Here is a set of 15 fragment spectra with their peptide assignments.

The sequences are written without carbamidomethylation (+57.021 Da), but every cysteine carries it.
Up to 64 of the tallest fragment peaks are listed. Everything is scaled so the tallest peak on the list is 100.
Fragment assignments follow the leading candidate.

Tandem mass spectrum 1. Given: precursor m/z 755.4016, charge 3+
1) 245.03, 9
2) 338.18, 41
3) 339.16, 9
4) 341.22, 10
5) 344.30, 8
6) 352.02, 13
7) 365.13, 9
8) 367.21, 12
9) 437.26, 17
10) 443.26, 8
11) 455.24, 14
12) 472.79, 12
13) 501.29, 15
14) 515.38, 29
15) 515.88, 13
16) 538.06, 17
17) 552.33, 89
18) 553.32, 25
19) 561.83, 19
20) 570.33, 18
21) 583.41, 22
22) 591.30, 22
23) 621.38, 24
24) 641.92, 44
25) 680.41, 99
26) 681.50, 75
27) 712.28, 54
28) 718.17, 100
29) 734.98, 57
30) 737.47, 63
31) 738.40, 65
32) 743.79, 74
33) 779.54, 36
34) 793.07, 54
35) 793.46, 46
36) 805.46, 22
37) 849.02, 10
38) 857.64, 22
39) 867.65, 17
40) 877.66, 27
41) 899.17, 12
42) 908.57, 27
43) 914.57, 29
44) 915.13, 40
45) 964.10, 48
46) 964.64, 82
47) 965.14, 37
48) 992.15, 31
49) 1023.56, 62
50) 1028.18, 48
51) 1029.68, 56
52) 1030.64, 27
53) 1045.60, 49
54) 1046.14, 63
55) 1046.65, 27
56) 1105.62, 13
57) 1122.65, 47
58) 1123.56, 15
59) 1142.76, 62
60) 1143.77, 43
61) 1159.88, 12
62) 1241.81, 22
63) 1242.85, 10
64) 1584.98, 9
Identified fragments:
- 338.18: y2
- 437.26: y3
- 552.33: y4
- 680.41: y5
- 779.54: y6
- 908.57: y7
- 1023.56: y8
- 1122.65: y9
- 561.83: y9 2+
- 849.02: y14 2+
- 1029.68: b10
- 515.38: b10 2+
- 1142.76: b11
- 1241.81: b12
- 621.38: b12 2+
- 743.79: b14 2+
- 1584.98: b15
- 914.57: b17 2+
- 964.10: b18 2+
- 1045.60: b19 2+
- 1105.62: y9-NH3
- 553.32: y4 isotope
- 1030.64: b10 isotope
- 1123.56: y9 isotope
- 1143.77: b11 isotope
- 1242.85: b12 isotope
Putative peptide: VLGVQALANYIVDEVQDVYR
Estimated probability: 0.99
Other contenders: none

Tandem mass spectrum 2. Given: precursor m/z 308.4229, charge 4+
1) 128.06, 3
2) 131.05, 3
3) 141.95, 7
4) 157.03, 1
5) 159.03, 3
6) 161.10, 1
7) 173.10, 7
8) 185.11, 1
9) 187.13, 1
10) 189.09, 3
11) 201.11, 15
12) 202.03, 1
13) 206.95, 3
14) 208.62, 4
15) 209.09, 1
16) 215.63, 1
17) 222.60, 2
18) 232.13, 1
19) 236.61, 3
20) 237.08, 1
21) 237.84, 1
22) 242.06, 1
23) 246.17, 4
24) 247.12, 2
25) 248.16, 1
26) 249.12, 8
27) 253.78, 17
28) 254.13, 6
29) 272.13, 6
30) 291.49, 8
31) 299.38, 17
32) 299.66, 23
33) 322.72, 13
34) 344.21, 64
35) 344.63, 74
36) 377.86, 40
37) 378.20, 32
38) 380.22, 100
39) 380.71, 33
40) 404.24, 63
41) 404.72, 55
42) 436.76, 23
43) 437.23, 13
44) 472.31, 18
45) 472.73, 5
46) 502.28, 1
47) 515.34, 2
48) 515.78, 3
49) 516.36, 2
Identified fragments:
- 380.22: y6 2+
- 436.76: y7 2+
- 515.78: y9 2+
- 377.86: y10 3+
- 201.11: b2
- 173.10: a2
- 344.21: y9 3+ or y5 2+
- 472.31: b5 or y8 2+
Putative peptide: VTSALAGHYRR
Estimated probability: 0.95
Other contenders: none

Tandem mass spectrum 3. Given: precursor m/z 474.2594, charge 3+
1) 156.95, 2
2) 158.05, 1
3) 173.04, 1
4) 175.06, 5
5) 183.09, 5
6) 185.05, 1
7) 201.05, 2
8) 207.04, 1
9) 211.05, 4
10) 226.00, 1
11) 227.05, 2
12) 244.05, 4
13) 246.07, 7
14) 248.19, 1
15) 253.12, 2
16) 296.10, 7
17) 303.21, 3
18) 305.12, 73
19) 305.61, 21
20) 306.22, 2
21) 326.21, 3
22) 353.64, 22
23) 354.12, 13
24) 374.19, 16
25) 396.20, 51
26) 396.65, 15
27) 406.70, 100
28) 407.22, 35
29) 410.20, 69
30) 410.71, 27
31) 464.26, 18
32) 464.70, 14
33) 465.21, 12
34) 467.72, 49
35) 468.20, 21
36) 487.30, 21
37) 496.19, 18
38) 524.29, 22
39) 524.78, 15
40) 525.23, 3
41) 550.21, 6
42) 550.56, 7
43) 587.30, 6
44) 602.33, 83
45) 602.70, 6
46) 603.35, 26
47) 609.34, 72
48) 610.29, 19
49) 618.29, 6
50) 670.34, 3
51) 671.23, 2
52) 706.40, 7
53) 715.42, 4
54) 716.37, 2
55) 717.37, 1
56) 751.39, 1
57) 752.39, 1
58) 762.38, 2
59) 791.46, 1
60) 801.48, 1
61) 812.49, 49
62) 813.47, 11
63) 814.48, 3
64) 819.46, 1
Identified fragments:
- 175.06: y1
- 303.21: y2
- 374.19: y3
- 487.30: y4
- 602.33: y5
- 715.42: y6
- 812.49: y7
- 406.70: y7 2+
- 464.26: y8 2+
- 201.05: b2
- 609.34: b5
- 305.12: b5 2+
- 706.40: b6
- 353.64: b6 2+
- 819.46: b7
- 410.20: b7 2+
- 467.72: b8 2+
- 524.78: b9 2+
- 183.09: b2-H2O
- 610.29: b5 isotope
- 716.37: y6 isotope
- 813.47: y7 isotope
Putative peptide: LSRHDPIDLAQR
Estimated probability: 0.99
Other contenders: none

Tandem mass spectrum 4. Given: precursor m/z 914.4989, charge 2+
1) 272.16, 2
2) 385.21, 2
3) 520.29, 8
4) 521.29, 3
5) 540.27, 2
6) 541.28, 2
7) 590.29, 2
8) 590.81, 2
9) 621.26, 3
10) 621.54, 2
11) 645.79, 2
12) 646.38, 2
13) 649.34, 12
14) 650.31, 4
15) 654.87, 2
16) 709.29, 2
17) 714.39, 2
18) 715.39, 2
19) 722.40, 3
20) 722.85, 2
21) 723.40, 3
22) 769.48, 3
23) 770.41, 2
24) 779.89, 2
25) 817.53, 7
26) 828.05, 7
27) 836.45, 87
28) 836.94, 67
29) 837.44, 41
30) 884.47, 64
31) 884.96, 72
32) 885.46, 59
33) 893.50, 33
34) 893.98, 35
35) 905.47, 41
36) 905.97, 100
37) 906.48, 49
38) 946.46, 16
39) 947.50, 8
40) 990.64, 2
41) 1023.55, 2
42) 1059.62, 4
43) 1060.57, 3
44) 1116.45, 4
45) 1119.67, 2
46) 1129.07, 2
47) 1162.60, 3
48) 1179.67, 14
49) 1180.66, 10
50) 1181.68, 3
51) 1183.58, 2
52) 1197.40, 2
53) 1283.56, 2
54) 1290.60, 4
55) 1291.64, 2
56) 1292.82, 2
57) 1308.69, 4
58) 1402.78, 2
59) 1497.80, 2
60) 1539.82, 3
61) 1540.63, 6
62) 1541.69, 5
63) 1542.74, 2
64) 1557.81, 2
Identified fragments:
- 272.16: y2
- 769.48: y6
- 1179.67: y10
- 1308.69: y11
- 520.29: b4
- 649.34: b5
- 817.53: b7
- 946.46: b8
- 1059.62: b9
- 722.40: b12 2+
- 1162.60: y10-NH3
- 1290.60: y11-H2O
- 1539.82: b13-NH3
- 621.26: a5
- 905.97: p-H2O 2+
- 906.48: p-NH3 2+
- 521.29: b4 isotope
- 650.31: b5 isotope
- 947.50: b8 isotope
- 1060.57: b9 isotope
- 1180.66: y10 isotope
Putative peptide: SYLREPAELPMRLPR
Estimated probability: 0.99
Other contenders: none

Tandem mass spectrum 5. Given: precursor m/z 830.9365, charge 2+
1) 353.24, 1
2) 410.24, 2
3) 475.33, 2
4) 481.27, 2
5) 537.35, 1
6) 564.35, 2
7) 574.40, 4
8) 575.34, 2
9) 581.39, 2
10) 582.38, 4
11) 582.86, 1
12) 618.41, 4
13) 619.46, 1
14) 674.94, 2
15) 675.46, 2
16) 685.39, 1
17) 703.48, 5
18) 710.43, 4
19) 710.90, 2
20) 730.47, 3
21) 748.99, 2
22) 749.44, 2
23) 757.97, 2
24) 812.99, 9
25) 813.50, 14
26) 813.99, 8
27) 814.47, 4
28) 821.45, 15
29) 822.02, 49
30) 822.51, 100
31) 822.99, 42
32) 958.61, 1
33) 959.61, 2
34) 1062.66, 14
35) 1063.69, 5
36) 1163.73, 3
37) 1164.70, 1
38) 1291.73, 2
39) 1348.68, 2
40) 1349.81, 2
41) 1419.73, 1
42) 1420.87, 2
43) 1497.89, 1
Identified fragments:
- 475.33: y4
- 574.40: y5
- 703.48: y6
- 1062.66: y9
- 1163.73: y10
- 674.94: y13 2+
- 710.43: y14 2+
- 958.61: b10
- 353.24: b4-NH3
- 410.24: b5-NH3
- 481.27: b6-NH3
- 581.39: b7-H2O
- 582.38: b7-NH3
- 748.99: b15-H2O 2+
- 822.02: p-H2O 2+
- 1063.69: y9 isotope
- 1164.70: y10 isotope
Putative peptide: QLAGGATPYVEVGRDK
Estimated probability: 0.99
Other contenders: none

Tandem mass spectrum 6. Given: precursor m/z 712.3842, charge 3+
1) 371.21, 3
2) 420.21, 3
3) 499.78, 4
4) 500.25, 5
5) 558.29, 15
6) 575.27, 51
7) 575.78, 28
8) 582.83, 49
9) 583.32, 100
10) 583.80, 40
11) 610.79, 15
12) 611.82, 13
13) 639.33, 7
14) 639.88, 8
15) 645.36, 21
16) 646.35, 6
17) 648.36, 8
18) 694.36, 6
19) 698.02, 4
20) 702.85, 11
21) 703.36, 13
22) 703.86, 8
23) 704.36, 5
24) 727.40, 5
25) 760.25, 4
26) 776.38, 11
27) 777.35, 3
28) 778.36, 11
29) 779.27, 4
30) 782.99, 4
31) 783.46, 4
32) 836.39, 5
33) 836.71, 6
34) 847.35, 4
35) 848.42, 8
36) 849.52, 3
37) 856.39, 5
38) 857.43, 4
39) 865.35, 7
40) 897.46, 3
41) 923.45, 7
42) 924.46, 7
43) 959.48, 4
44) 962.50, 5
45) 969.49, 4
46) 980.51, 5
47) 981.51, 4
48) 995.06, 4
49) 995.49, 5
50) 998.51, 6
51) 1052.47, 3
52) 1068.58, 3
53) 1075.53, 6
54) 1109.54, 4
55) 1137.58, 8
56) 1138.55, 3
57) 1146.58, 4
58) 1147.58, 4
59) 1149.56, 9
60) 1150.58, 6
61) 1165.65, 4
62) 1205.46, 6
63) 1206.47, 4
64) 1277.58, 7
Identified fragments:
- 727.40: y7
- 856.39: y8
- 969.49: y9
- 1137.58: y11
- 897.46: b7
- 998.51: b8
- 959.48: b17 2+
- 995.06: b18 2+
- 980.51: b8-H2O
- 1149.56: b10-NH3
- 575.27: b10-H2O 2+ or b10-NH3 2+
- 1138.55: y11 isotope
- 1150.58: b10-NH3 isotope
Putative peptide: TRKWPEVTPALEHMVAAAK
Estimated probability: 0.90
Other contenders: none

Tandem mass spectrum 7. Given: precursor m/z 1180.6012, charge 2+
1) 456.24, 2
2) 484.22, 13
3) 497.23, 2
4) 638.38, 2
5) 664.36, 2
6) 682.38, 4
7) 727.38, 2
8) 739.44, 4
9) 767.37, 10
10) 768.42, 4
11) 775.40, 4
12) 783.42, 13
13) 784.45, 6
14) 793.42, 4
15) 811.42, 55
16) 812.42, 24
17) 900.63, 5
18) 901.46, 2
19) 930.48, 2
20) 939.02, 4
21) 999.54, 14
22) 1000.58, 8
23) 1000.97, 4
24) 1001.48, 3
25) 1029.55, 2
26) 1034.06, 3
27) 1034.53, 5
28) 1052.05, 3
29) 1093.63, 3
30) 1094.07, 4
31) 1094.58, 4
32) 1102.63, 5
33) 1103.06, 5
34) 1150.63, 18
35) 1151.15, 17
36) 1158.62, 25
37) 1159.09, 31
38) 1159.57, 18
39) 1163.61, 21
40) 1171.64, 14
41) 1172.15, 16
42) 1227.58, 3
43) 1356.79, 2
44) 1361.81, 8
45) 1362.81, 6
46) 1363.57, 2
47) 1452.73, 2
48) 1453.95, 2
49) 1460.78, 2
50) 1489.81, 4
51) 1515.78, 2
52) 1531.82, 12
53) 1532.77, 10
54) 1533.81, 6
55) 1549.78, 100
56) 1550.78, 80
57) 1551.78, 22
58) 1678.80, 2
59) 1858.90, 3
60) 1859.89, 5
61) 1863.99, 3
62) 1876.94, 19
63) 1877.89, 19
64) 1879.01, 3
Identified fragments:
- 497.23: y4
- 900.63: y8
- 999.54: y9
- 1227.58: y11
- 1452.73: y13
- 1549.78: y14
- 775.40: y14 2+
- 1678.80: y15
- 1876.94: y17
- 939.02: y17 2+
- 1052.05: y19 2+
- 484.22: b4
- 682.38: b6
- 811.42: b7
- 1361.81: b12
- 1460.78: b13
- 1863.99: b17
- 1000.97: b18 2+
- 1093.63: b20 2+
- 1531.82: y14-H2O
- 1858.90: y17-H2O
- 1859.89: y17-NH3
- 664.36: b6-H2O
- 793.42: b7-H2O
- 456.24: a4
- 783.42: a7
- 1171.64: p-H2O 2+
- 812.42: b7 isotope
- 901.46: y8 isotope
- 1000.58: y9 isotope
- 1362.81: b12 isotope
- 1550.78: y14 isotope
- 1877.89: y17 isotope
Putative peptide: TRPEPTEPPKVEVSSTQHGQR
Estimated probability: 0.99
Other contenders: none

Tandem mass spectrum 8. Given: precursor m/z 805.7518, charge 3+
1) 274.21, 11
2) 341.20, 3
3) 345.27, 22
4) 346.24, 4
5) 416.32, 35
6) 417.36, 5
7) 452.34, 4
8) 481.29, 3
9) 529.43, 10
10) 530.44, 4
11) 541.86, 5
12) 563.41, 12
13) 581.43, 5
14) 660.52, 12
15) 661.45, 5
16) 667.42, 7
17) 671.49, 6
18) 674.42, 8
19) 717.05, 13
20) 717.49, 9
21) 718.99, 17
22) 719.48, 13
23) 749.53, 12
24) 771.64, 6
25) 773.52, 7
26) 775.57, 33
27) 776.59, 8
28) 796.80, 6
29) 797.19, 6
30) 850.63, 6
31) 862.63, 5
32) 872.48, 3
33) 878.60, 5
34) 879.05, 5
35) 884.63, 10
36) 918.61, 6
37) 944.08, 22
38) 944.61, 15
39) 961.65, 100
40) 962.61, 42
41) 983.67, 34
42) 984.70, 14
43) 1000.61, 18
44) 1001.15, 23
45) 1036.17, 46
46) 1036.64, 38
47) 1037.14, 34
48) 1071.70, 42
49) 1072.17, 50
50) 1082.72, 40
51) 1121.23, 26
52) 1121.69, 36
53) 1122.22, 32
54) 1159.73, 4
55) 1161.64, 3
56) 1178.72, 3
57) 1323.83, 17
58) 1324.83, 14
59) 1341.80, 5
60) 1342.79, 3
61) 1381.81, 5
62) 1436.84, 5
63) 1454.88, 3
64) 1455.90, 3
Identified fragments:
- 274.21: y2
- 345.27: y3
- 416.32: y4
- 529.43: y5
- 660.52: y6
- 775.57: y7
- 961.65: y8
- 481.29: y8 2+
- 1161.64: y10
- 667.42: y12 2+
- 717.05: y13 2+
- 452.34: b5
- 581.43: b6
- 884.63: b9
- 983.67: b10
- 1082.72: b11
- 541.86: b11 2+
- 1341.80: b14
- 671.49: b14 2+
- 1454.88: b15
- 878.60: b17 2+
- 944.08: b18 2+
- 1000.61: b19 2+
- 1036.17: b20 2+
- 1071.70: b21 2+
- 1121.23: b22 2+
- 563.41: b6-H2O
- 1323.83: b14-H2O
- 1436.84: b15-H2O
- 718.99: b15-H2O 2+
- 417.36: y4 isotope
- 530.44: y5 isotope
- 661.45: y6 isotope
- 776.59: y7 isotope
- 962.61: y8 isotope
- 984.70: b10 isotope
- 1324.83: b14-H2O isotope
- 1342.79: b14 isotope
- 1455.90: b15 isotope
Putative peptide: LGAPIETAMVVGDSIWDMLAAVR
Estimated probability: 0.99
Other contenders: none

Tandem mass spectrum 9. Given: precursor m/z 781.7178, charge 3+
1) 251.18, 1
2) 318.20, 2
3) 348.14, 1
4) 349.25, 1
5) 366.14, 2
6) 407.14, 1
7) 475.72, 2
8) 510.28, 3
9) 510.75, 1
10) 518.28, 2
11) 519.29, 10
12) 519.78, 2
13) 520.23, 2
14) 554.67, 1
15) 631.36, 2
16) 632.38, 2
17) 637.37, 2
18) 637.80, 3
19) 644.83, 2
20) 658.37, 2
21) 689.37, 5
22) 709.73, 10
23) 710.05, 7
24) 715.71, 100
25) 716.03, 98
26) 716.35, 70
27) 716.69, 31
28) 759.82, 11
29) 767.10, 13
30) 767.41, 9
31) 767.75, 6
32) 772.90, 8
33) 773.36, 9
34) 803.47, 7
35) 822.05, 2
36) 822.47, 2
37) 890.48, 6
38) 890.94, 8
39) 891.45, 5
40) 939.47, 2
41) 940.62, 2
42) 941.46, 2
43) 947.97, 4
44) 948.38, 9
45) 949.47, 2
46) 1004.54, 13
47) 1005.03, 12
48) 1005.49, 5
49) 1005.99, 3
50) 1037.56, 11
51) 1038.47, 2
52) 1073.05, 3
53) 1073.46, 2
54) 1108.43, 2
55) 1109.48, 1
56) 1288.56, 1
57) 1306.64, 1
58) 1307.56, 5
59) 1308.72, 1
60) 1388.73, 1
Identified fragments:
- 518.28: y5
- 803.47: y8
- 1037.56: y10
- 519.29: y10 2+
- 890.48: y16 2+
- 948.38: y17 2+
- 1073.05: y19 2+
- 715.71: y19 3+
- 1306.64: b11
- 510.28: y10-H2O 2+
- 709.73: y19-H2O 3+
- 318.20: b3-H2O
- 1038.47: y10 isotope
Putative peptide: TPHLDHYFASHPHTALQASGR
Estimated probability: 0.90
Other contenders: none

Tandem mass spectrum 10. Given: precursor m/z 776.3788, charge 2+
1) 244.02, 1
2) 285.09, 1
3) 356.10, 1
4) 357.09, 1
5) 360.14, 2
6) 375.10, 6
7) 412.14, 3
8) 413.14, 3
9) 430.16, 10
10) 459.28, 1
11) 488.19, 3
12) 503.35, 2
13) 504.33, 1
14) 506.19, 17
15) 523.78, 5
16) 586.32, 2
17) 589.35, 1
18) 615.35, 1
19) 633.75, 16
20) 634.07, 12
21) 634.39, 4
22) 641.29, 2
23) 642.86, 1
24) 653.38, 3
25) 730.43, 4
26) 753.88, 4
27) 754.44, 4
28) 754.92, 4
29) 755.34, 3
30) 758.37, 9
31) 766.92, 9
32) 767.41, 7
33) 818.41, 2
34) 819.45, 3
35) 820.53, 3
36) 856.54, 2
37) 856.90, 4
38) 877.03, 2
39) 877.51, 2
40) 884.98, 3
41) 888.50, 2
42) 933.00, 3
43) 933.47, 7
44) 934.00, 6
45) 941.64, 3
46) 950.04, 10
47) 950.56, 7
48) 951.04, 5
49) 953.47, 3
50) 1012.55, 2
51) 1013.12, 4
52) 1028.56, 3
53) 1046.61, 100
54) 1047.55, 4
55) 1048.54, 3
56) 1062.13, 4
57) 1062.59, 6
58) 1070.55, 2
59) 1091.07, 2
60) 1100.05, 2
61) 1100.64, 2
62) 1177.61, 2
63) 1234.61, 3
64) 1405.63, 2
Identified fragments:
- 1046.61: y9
- 523.78: y9 2+
- 1177.61: y10
- 1234.61: y11
- 653.38: y12 2+
- 375.10: b4
- 506.19: b5
- 819.45: b8
- 1405.63: b13
- 1028.56: y9-H2O
- 488.19: b5-H2O
- 1062.59: b10-H2O
- 766.92: p-H2O 2+
- 1047.55: y9 isotope
Putative peptide: MDAGMPESFNVLLK
Estimated probability: 0.99
Other contenders: none

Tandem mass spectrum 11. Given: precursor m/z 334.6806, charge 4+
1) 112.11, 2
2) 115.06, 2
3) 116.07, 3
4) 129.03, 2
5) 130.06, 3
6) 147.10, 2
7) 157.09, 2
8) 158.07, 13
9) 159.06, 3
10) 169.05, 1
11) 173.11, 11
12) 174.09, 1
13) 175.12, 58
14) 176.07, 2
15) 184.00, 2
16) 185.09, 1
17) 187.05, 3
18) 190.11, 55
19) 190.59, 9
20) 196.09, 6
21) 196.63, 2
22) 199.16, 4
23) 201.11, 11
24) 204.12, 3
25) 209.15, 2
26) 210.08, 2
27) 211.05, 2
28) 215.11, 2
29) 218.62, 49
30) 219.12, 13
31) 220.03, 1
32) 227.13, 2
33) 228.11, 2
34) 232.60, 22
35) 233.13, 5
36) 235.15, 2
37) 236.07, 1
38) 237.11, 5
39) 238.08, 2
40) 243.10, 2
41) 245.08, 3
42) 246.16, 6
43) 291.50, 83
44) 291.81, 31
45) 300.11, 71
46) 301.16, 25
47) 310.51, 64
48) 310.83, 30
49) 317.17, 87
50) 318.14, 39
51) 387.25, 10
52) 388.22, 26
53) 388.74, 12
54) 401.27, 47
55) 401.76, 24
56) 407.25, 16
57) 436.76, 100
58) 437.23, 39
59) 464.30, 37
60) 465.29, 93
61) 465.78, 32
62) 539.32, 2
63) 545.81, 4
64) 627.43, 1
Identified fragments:
- 147.10: y1
- 246.16: y2
- 388.22: y6 2+
- 436.76: y7 2+
- 291.50: y7 3+
- 465.29: y8 2+
- 310.51: y8 3+
- 237.11: b2
- 407.25: b4
- 464.30: b5
- 232.60: b5 2+
- 545.81: b10 2+
- 130.06: y1-NH3
- 219.12: b2-H2O
Putative peptide: VHAVGPDREEVK
Estimated probability: 0.99
Other contenders: none

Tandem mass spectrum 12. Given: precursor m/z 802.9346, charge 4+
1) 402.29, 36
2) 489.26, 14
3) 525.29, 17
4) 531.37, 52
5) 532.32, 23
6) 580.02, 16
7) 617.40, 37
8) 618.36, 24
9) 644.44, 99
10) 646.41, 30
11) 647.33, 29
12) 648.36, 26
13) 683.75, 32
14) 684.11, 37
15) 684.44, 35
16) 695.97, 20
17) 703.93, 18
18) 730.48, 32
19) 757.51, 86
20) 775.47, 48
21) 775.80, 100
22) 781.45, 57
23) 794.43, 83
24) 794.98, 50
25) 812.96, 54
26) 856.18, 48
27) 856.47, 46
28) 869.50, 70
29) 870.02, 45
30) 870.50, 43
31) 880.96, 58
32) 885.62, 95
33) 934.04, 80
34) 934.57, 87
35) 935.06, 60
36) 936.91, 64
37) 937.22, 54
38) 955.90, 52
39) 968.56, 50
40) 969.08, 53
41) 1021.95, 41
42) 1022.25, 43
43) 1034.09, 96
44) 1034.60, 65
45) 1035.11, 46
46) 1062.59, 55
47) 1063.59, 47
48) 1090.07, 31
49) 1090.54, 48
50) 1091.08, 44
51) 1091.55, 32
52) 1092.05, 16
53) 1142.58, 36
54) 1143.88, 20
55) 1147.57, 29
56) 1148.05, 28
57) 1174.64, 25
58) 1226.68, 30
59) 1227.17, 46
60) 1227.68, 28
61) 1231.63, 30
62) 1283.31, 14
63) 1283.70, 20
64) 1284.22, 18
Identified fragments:
- 402.29: y4
- 531.37: y5
- 644.44: y6
- 757.51: y7
- 885.62: y9
- 1142.58: y11
- 812.96: b15 2+
- 869.50: b16 2+
- 580.02: b16 3+
- 934.04: b17 2+
- 1034.09: b19 2+
- 1226.68: b23 2+
- 1283.31: b24 2+
- 532.32: y5 isotope
Putative peptide: RAVVEQEQSAERGALLESIQEGAILEGVVK
Estimated probability: 0.99
Other contenders: none

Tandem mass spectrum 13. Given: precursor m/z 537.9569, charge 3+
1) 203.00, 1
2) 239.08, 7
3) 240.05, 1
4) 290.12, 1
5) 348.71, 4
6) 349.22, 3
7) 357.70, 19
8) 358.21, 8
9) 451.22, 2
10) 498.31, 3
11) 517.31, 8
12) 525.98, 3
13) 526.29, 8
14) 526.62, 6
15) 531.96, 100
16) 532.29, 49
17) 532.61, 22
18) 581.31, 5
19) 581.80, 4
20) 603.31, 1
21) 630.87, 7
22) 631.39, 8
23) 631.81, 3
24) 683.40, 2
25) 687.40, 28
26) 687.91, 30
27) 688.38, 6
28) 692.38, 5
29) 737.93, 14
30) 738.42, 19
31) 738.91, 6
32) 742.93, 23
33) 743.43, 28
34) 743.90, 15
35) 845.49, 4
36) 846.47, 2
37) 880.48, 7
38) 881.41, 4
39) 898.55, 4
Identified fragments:
- 357.70: y6 2+
- 581.31: y11 2+
- 630.87: y12 2+
- 687.40: y13 2+
- 737.93: y14 2+
- 239.08: b2
- 451.22: b4
- 498.31: y4-NH3
- 880.48: b9-H2O
- 531.96: p-H2O 3+
- 881.41: b9-H2O isotope
Putative peptide: HTLVTSGSDQAALRR
Estimated probability: 0.90
Other contenders: none

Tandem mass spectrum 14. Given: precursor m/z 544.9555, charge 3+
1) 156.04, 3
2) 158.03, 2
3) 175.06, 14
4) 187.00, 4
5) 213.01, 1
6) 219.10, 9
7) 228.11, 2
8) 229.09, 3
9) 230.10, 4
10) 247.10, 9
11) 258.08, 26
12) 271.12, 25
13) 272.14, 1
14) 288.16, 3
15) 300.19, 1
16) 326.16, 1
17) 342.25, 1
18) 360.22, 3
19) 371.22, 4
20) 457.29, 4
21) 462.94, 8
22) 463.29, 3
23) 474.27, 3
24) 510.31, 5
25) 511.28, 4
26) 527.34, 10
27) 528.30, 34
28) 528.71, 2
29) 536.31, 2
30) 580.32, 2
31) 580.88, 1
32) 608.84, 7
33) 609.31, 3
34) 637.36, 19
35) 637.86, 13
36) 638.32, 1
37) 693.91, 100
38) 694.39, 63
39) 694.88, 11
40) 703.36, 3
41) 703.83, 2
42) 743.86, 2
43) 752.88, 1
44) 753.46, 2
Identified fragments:
- 580.32: y11 2+
- 608.84: y12 2+
- 693.91: y14 2+
- 247.10: b2
- 474.27: b5
- 229.09: b2-H2O
- 219.10: a2
- 637.36: y13 2+ or b13 2+
Putative peptide: FVIGGPVGDCGLTGRK
Estimated probability: 0.90
Other contenders: none

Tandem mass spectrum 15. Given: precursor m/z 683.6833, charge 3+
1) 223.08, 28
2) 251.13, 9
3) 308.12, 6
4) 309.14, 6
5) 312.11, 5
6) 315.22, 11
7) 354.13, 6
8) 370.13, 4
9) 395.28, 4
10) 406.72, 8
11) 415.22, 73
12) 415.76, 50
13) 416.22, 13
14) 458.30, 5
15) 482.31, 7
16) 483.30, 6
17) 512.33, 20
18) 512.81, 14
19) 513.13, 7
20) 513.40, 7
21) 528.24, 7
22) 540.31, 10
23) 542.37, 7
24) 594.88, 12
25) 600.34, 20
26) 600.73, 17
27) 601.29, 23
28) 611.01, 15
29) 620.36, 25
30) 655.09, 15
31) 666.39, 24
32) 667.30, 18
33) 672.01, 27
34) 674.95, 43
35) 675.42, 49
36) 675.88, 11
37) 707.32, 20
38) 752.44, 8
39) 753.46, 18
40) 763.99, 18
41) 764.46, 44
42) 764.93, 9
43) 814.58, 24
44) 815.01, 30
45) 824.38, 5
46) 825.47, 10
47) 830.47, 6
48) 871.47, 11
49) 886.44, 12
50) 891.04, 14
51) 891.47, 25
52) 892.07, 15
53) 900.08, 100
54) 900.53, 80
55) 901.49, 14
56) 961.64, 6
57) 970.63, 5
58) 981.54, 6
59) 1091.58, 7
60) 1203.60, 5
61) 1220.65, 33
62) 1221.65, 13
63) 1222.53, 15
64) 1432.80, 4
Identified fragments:
- 309.14: y5 2+
- 415.22: y7 2+
- 672.01: y11 2+
- 763.99: y13 2+
- 814.58: y14 2+
- 871.47: y15 2+
- 900.08: y16 2+
- 981.54: y17 2+
- 251.13: b2
- 308.12: b3
- 1220.65: b11
- 611.01: b11 2+
- 1432.80: b13
- 512.33: y4-H2O
- 528.24: y9-H2O 2+
- 891.04: y16-H2O 2+
- 1203.60: b11-NH3
- 223.08: a2
- 600.34: y5-NH3 or y16 3+
- 707.32: b7 or y12 2+
- 1221.65: b11 isotope
Putative peptide: SYGNTIALREDPDSVRQK
Estimated probability: 0.90
Other contenders: none

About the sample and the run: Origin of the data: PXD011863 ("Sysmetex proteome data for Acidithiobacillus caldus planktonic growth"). The sample under study is from Acidithiobacillus caldus. Part of a biomining project studying planktonic and mineral-attached (biofilm) cells of acidophilic bacteria during chalcopyrite bioleaching, alone or in combinations and inoculation orders. This dataset holds proteomes of planktonic Acidithiobacillus caldus cells. The digest was prepared with trypsin. Data were collected on LTQ Orbitrap Elite. The fragment scans are low resolution (about ±0.5 m/z).